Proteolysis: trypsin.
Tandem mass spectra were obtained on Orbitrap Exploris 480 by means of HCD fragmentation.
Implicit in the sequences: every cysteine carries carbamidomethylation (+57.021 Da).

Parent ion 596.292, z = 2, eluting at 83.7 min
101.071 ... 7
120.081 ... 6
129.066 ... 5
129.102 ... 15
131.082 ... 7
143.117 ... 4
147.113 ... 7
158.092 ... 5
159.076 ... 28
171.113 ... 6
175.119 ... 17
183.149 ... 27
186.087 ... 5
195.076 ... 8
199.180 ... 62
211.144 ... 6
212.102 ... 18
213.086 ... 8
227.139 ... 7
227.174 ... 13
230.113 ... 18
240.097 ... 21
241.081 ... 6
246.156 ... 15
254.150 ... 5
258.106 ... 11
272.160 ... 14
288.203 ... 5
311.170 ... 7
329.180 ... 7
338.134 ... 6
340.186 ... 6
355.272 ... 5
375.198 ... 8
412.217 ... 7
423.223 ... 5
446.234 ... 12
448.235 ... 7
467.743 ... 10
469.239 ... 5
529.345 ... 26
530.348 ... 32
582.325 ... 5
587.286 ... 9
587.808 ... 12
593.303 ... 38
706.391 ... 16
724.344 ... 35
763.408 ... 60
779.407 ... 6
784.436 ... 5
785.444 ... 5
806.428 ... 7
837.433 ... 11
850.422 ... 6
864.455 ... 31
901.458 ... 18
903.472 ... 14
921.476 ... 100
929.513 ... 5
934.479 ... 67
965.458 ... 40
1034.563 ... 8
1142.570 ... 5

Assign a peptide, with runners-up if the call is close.
- QEPIEFCLR | 99%

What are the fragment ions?
mz,ion
934.479,y7
724.344,y5
240.097,b2-H2O
230.113,a2
175.119,y1
258.106,b2
837.433,y6
467.743,y7++
587.286,parent-H2O++
101.071,a1
448.235,y3
241.081,b2-NH3
120.081,immonium F
338.134,b3-NH3
340.186,internal-EPI
288.203,y2
158.092,y1-NH3
Probably co-isolated: TGLGTGLFAEAR, charge 2, m/z 596.82; its peaks: b2 159.076, y2 246.156, b3 272.160, b4 329.180, y3 375.198, y4 446.234, y5 593.303, y6 706.391, y7 763.408, y8 864.455, y9 921.476, y10 1034.563